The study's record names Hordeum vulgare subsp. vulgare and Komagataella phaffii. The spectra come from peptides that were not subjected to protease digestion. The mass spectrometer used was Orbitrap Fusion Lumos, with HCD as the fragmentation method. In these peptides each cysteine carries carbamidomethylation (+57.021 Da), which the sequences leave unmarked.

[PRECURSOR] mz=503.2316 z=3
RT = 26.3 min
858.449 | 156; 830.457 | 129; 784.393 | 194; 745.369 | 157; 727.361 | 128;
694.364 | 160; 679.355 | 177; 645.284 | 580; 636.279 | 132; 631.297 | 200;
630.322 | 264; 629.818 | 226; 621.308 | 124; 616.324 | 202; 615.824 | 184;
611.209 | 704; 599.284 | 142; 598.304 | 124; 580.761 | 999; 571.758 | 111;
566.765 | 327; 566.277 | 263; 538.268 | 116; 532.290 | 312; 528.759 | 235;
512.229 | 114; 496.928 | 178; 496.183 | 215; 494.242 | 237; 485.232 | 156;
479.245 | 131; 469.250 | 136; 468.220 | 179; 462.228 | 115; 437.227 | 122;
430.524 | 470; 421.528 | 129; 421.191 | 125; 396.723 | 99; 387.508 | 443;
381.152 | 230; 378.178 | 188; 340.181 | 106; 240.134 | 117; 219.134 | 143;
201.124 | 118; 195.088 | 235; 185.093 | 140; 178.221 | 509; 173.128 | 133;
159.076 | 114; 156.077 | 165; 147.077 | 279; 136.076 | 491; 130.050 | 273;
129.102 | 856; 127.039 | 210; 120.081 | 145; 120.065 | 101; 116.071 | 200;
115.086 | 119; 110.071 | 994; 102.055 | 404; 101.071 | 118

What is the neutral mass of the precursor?
1506.673 Da; that is (m/z − 1.00728) times 3.

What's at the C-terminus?
Serine, S.

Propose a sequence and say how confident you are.
HGDADDLGKGGHELS
Match confidence: 99%

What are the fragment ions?
y2 = 219.134, y4 = 485.232, y6 = 599.284, y7 = 727.361, y8 = 784.393, b2 = 195.088, b4 = 381.152, b5 = 496.183, b6 = 611.209, b11(2+) = 512.229, b12(2+) = 580.761, b13(2+) = 645.284, y2-18 = 201.124, b12-18(2+) = 571.758, b13-18(2+) = 636.279, immonium E = 102.055, immonium H = 110.071